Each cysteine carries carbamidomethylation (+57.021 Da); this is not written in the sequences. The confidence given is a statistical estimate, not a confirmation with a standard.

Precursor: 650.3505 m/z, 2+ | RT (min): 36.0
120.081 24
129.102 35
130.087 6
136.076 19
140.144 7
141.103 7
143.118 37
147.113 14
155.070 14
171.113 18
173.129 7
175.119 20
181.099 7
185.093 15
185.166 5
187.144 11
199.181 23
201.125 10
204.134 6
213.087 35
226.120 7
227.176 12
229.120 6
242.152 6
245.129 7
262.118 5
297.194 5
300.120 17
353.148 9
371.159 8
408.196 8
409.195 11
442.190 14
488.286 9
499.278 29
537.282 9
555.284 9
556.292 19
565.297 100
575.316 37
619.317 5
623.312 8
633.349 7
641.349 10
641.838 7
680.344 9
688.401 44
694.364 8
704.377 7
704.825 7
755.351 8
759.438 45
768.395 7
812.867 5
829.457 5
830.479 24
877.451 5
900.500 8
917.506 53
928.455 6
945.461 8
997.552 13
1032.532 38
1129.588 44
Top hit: AVPDSAALSELAR
Confidence: 99%
Modifications: none | Chemical formula: C55H94N16O20 | Precursor error: +2.6 ppm | Neutral mass: 1298.686 Da | Stretches of unproven order: A1-V2, E10-A12
Peak assignments: 143.118 (a2), 171.113 (b2), 173.129 (int LS-CO), 175.119 (y1), 185.093 (int PD-CO), 201.125 (int LS), 213.087 (int PD), 300.120 (int PDS), 371.159 (int PDSA), 488.286 (y4), 556.292 (y11-H2O++), 565.297 (y11++), 575.316 (y5), 641.349 (p-H2O++), 641.838 (p-NH3++), 688.401 (y6), 759.438 (y7), 830.479 (y8), 917.506 (y9), 1032.532 (y10), 1129.588 (y11)

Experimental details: Protease: trypsin. Spectra were recorded on LTQ Orbitrap Elite using HCD fragmentation.